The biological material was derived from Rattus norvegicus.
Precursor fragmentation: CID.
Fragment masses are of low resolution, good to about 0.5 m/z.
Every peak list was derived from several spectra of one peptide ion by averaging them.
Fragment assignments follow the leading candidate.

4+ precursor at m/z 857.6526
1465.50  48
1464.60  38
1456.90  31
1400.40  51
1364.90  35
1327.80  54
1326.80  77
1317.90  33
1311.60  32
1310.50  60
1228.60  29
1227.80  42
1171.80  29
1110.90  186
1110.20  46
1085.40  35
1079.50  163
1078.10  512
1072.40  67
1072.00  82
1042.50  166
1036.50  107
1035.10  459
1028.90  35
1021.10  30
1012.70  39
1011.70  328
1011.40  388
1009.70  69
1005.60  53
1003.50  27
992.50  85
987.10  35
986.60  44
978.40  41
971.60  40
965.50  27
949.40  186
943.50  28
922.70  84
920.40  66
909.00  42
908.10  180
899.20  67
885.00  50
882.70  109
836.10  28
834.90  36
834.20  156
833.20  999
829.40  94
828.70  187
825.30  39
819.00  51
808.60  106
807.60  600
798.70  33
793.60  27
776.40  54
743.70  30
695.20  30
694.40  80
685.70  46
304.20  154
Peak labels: {"304.20": "y2", "694.40": "y11++", "776.40": "y6", "807.60": "y13++", "882.70": "y22+++", "908.10": "b17++", "922.70": "y15++", "949.40": "y24+++", "992.50": "y25+++", "1011.40": "y26+++", "1021.10": "b19++", "1035.10": "y27+++", "1072.00": "y28-H2O+++", "1078.10": "y28+++", "1079.50": "b29-H2O+++ or b29-NH3+++", "1227.80": "b22++", "1326.80": "b24++"}
Leading candidate: VPEAGESLATRDTEQTEPEQREPTPYPDER
Reliability: firm
Explained intensity: 46%; Cleavages seen: 12 of 29; Protein match: Microtubule-associated protein 1A (Map1a, P34926); Organism: Rattus norvegicus; Order not shown by the fragments: V1-P2, S7-L8, A9-Q15, T16-E17, P18-E19, Q20-E22, P23-T24, P25-D28, E29-R30